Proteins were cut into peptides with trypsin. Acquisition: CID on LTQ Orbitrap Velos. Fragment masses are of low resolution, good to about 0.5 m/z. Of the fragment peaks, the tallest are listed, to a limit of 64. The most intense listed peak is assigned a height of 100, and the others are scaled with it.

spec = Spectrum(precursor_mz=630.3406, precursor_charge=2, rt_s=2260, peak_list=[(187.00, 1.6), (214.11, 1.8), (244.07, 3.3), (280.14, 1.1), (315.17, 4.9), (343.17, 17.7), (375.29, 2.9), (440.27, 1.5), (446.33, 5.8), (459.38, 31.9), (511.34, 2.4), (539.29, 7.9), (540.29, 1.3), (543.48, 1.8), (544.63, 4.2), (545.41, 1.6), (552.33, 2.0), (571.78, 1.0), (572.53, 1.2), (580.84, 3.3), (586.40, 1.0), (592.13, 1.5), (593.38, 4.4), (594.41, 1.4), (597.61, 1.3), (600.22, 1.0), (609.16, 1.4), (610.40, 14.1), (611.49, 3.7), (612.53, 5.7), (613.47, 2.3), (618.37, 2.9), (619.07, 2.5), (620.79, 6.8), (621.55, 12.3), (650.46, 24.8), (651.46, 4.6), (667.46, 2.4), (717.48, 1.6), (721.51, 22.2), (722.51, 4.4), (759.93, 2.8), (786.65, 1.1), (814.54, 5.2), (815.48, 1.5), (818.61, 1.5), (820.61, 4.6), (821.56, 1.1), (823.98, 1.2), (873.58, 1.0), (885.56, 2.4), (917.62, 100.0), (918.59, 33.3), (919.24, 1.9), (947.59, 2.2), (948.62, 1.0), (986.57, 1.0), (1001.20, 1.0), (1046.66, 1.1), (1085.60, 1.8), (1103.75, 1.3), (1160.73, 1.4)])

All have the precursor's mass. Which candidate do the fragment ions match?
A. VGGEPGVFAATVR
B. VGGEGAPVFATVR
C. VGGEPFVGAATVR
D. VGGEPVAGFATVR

D, peptide VGGEPVAGFATVR.

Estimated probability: 99%
Annotated peaks: 917.62 = y9 | 918.59 = y9 isotope | 459.38 = y9^2 | 650.46 = y6 | 721.51 = y7 | 343.17 = b4 | 610.40 = b7 | 621.55 = prec-18^2 | 539.29 = b6 | 446.33 = y4 | 814.54 = b9 | 315.17 = a4 | 651.46 = y6 isotope | 820.61 = y8 | 722.51 = y7 isotope | 593.38 = y5 | 611.49 = b7 isotope | 580.84 = y12^2 | 375.29 = y3 | 885.56 = b10 | 667.46 = b8 | 511.34 = a6 | 815.48 = b9 isotope | 594.41 = y5 isotope | 540.29 = b6 isotope | 821.56 = y8 isotope | 986.57 = b11